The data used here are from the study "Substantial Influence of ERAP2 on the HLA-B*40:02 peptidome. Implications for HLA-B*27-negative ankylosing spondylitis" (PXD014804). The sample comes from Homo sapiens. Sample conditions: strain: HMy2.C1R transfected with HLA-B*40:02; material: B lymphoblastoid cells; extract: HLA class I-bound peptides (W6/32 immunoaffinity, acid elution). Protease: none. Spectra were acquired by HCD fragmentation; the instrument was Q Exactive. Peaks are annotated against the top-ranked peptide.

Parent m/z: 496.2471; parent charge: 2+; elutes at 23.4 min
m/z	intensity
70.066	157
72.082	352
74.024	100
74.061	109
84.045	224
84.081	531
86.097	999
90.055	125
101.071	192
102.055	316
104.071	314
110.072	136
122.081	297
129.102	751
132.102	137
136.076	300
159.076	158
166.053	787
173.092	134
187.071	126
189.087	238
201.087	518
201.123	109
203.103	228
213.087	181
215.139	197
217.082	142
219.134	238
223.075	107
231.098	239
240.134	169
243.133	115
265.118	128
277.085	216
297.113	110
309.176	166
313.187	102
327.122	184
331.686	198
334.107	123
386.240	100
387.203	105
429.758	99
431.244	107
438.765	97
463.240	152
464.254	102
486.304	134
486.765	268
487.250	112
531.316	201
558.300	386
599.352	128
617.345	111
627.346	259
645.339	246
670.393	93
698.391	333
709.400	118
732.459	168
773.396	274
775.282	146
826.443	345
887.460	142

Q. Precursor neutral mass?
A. The value is 990.480 Da, the product of (m/z − 1.00728) and 2.

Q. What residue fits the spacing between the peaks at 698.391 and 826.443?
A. For a gap of 128.052, the match is glutamine (Q), with residue mass 128.059.

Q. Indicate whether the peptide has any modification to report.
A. Yes, the peptide carries oxidation on M8.

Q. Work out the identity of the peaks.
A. y1 (166.053); b2 (243.133); b5 (627.346); b6 (698.391); b7 (826.443); y2-NH3 (277.085); a2 (215.139); a5 (599.352); a6 (670.393); immonium V (72.082); immonium E-H2O (84.045); immonium L/I (86.097); immonium Q (101.071); immonium E (102.055)

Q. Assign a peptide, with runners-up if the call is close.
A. LEREVAQM(+15.99) [high, 99%]

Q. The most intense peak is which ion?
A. The ion at m/z 86.097 is immonium L/I, corresponding to the immonium ion of leucine or isoleucine.

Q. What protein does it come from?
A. UPF0449 protein C19orf25 (C19orf25, Q9UFG5), residues 97 to 104.

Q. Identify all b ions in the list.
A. b2, b5, b6 and b7.